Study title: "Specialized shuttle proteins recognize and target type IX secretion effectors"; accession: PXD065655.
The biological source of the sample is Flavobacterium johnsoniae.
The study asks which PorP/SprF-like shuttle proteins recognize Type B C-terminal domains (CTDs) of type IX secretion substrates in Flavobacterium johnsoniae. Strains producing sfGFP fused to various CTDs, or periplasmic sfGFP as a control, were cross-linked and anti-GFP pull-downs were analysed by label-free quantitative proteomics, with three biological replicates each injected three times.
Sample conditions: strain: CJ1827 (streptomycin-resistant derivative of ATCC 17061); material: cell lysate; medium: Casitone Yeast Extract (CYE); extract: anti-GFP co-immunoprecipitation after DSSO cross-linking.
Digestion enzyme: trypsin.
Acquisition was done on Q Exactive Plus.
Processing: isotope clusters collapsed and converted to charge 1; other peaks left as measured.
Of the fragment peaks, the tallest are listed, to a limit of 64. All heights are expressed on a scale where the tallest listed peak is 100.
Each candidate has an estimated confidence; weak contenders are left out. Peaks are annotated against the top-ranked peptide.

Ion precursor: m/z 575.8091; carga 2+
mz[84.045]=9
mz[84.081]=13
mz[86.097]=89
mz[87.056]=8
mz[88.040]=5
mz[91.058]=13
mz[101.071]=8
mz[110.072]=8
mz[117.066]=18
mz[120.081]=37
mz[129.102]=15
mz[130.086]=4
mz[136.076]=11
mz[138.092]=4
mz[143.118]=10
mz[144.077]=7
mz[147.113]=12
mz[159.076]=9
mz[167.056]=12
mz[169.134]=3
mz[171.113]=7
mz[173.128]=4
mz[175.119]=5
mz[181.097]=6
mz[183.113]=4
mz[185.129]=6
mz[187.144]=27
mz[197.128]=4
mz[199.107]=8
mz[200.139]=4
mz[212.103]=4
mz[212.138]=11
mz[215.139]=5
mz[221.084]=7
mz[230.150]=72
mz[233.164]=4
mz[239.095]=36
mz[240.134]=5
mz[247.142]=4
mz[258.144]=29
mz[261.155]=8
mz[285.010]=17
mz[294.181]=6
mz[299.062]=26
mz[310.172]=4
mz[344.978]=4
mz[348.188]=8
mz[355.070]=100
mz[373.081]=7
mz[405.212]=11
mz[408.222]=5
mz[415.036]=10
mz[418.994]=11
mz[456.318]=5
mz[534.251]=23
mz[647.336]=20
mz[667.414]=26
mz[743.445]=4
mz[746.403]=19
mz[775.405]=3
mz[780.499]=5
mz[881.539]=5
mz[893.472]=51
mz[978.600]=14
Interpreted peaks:
147.11 → y1 +K
261.16 → y2 +N
348.19 → y3 +S
534.25 → y5 +GE
647.34 → y6 +L
746.40 → y7 +V
893.47 → y8 +F
258.14 → b2 +[Carbamidomethyl]-SL
405.21 → b3 +F
129.10 → y1-18
130.09 → y1-17
240.13 → b2-18
117.07 → a1
230.15 → a2
143.12 → LG-28 internal
171.11 → LG internal
247.14 → FV internal
84.05 → E-18 immonium
84.08 → K-17 immonium
86.10 → L/I immonium
87.06 → N immonium
120.08 → F immonium
Potential peptides: {"[Carbamidomethyl]-SLFVLGESNK": "likely"}
Measured neutral mass: 1149.604 Da